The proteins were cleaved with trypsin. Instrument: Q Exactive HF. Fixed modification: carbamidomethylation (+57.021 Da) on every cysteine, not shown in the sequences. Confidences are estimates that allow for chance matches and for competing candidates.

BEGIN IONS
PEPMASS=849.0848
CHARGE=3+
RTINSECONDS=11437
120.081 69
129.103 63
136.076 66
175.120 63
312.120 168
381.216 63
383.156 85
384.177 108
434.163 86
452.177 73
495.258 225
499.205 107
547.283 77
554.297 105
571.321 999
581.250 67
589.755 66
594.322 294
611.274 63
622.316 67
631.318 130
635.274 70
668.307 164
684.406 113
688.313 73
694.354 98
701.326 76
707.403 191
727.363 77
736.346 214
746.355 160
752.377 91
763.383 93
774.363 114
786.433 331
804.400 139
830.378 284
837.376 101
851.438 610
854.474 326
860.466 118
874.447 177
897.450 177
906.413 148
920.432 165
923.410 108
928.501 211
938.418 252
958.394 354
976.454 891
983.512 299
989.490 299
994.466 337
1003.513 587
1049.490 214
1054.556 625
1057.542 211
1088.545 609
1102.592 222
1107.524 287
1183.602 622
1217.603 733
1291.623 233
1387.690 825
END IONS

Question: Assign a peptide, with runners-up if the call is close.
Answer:
1. [Gln->pyro-Glu]-QAEASQAHDKELAEAEFLVNAYK	very strong

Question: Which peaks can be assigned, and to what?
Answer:
- b18++, 976.45
- y22++, 1217.60
- y9, 1054.56
- y10, 1183.60
- y7, 854.47
- y8, 983.51
- y5, 594.32
- y4, 495.26
- y6, 707.40
- b3, 312.12
- b16-H2O++, 837.38
- b4, 383.16
- b5-H2O, 452.18
- imm(F), 120.08
- b11-NH3++, 581.25
- b11++, 589.76
- imm(Y), 136.08
- y1-H2O, 129.10
- y3, 381.22

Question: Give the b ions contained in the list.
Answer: b3, b4, b11 and b18.

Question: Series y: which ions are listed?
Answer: y3, y4, y5, y6, y7, y8, y9, y10 and y22.